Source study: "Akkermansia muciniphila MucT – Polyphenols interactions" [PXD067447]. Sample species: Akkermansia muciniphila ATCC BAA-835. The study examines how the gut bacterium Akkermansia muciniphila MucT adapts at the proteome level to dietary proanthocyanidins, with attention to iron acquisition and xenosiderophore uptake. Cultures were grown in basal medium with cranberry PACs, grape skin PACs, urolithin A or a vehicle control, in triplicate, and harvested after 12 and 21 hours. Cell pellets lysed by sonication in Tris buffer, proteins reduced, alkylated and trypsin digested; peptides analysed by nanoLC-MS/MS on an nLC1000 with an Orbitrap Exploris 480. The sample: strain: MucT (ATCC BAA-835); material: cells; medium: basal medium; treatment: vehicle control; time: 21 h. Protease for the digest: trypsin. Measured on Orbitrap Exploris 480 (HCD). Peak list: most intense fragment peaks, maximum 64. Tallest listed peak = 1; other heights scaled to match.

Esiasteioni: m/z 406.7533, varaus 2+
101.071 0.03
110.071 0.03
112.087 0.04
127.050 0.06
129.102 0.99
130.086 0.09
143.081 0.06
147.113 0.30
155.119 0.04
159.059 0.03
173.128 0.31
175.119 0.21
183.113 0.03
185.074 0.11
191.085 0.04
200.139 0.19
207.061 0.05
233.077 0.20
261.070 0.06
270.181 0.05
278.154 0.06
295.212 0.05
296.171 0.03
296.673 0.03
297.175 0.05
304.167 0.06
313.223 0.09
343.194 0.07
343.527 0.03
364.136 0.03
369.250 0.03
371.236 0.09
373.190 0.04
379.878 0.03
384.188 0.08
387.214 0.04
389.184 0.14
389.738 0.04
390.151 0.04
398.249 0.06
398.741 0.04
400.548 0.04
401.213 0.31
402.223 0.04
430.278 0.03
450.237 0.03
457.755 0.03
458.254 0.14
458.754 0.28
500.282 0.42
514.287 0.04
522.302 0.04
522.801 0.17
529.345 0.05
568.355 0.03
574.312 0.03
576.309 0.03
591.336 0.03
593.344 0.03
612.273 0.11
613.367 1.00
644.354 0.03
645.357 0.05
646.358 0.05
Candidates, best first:
- AKIVPER	0.99
Modified residues: none
Matched intensity: 36%
Bonds covered: 5 of 6
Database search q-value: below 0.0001
Protein match: HlyD family efflux transporter periplasmic adaptor subunit (Amuc_0359, B2UMZ2)
Species: Akkermansia muciniphila
Stretches of unproven order: P5-E6
Fragment assignments: immonium R-NH3 112.087, y1 175.119, b2-NH3 183.113, b2 200.139, b3-H2O 295.212, b3 313.223, y6 2+ 371.236, y3-NH3 384.188, y3 401.213, y4 500.282, y5 613.367